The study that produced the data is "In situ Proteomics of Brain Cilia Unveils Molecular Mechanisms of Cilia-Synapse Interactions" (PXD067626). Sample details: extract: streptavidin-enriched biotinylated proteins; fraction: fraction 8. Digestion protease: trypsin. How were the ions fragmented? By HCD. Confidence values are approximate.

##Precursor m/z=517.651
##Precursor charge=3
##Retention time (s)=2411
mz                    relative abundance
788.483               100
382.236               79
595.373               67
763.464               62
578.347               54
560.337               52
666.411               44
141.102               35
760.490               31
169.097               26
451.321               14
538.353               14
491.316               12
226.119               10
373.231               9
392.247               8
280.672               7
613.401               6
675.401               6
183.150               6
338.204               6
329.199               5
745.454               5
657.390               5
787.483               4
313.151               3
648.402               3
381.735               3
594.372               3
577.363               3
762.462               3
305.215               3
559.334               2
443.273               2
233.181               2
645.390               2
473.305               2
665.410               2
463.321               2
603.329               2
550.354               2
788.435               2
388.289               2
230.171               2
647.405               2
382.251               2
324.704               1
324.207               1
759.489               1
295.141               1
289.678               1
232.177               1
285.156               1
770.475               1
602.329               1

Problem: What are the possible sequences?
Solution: [+304.2071]-SVSPIPAGSK[+304.2071]
Est. probability: 0.99

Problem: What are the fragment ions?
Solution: 451.321 = y1; 538.353 = y2; 595.373 = y3; 666.411 = y4; 763.464 = y5; 382.236 = y5 2+; 392.247 = b1; 491.316 = b2; 578.347 = b3; 675.401 = b4; 788.483 = b5; 577.363 = y3-H2O; 289.678 = y3-NH3 2+; 648.402 = y4-H2O; 324.704 = y4-H2O 2+; 745.454 = y5-H2O; 373.231 = y5-H2O 2+; 473.305 = b2-H2O; 560.337 = b3-H2O; 657.390 = b4-H2O; 770.475 = b5-H2O; 463.321 = a2; 550.354 = a3; 647.405 = a4; 760.490 = a5; 141.102 = int. PA-CO; 169.097 = int. PA; 226.119 = int. PAG; 313.151 = int. PAGS; 305.215 = cleaved tag

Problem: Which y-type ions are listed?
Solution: y1, y2, y3, y4 and y5.

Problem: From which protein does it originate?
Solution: Cytoplasmic dynein 1 light intermediate chain 1 (Dync1li1, Q8R1Q8), residues 419 to 428.

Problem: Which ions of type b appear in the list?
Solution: b1, b2, b3, b4 and b5.